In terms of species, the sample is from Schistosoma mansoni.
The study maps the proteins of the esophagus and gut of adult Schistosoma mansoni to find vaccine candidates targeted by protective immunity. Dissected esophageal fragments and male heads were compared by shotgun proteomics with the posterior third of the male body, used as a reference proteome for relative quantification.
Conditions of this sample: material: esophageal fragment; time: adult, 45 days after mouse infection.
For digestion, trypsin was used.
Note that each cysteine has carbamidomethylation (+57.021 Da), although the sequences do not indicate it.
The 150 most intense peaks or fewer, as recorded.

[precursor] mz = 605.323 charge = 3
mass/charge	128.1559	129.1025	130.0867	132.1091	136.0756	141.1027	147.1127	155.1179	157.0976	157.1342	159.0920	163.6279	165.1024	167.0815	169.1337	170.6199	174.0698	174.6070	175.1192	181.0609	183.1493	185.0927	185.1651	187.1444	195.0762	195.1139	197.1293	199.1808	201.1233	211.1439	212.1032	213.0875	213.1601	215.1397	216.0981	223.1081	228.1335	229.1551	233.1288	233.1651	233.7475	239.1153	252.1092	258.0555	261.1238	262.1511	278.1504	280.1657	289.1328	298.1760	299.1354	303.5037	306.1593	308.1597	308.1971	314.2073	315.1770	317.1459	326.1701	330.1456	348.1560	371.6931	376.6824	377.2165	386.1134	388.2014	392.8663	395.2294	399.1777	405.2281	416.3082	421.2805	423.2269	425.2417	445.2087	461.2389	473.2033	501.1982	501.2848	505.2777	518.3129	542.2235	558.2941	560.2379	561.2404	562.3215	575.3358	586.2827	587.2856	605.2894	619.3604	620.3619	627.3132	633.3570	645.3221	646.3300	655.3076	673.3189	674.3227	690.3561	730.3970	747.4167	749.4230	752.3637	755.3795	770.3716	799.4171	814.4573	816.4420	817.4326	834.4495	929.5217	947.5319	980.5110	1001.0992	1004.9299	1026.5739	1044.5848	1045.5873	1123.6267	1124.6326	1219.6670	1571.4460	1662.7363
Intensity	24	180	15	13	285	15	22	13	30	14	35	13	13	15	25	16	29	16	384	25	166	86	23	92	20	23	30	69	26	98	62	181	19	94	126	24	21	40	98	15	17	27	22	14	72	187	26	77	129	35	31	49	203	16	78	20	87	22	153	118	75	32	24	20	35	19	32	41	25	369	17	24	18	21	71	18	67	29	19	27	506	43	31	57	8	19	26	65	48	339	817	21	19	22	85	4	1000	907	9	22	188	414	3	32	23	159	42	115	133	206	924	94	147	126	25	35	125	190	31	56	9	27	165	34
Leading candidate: LPDPYSPPLSQTLVMR
How sure: confident, 98%
Monoisotopic mass: 1812.9444 Da
Bonds covered: 14 of 15
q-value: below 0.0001
Assigned peaks: {"136.0756": "imm. Y", "157.0976": "int SP-CO", "167.0815": "int SP-H2O", "175.1192": "y1", "183.1493": "a2", "185.0927": "int SP", "185.1651": "int LV-CO", "187.1444": "int TL-CO", "195.1139": "int PP", "197.1293": "int TL-H2O", "201.1233": "int LS", "211.1439": "b2", "213.0875": "int PD", "213.1601": "int LV", "215.1397": "int TL", "216.0981": "int SQ", "233.1288": "int PY-CO", "261.1238": "int PY", "289.1328": "y2-NH3", "298.1760": "a3", "299.1354": "int SQT-H2O", "306.1593": "y2", "308.1597": "b3-H2O", "308.1971": "int PPL", "314.2073": "int TLV", "317.1459": "int SQT", "326.1701": "b3", "330.1456": "int PYS-H2O", "348.1560": "int PYS", "388.2014": "y3-NH3", "395.2294": "a4", "405.2281": "y3", "423.2269": "b4", "445.2087": "int PYSP", "473.2033": "int PDPY", "501.2848": "y4-NH3", "518.3129": "y4", "558.2941": "a5", "560.2379": "int PDPYS", "561.2404": "int PDPYS M+1", "562.3215": "y10-H2O++", "586.2827": "b5", "587.2856": "b5 M+1", "619.3604": "y5", "620.3619": "y5 M+1", "645.3221": "a6", "646.3300": "a6 M+1", "655.3076": "b6-H2O", "673.3189": "b6", "674.3227": "b6 M+1", "730.3970": "y6-NH3", "747.4167": "y6", "752.3637": "b7-H2O", "770.3716": "b7", "816.4420": "y7-H2O", "817.4326": "y7-NH3", "834.4495": "y7", "929.5217": "y8-H2O", "947.5319": "y8", "980.5110": "b9", "1026.5739": "y9-H2O", "1044.5848": "y9", "1045.5873": "y9 M+1", "1123.6267": "y10-H2O", "1124.6326": "y10-H2O M+1"}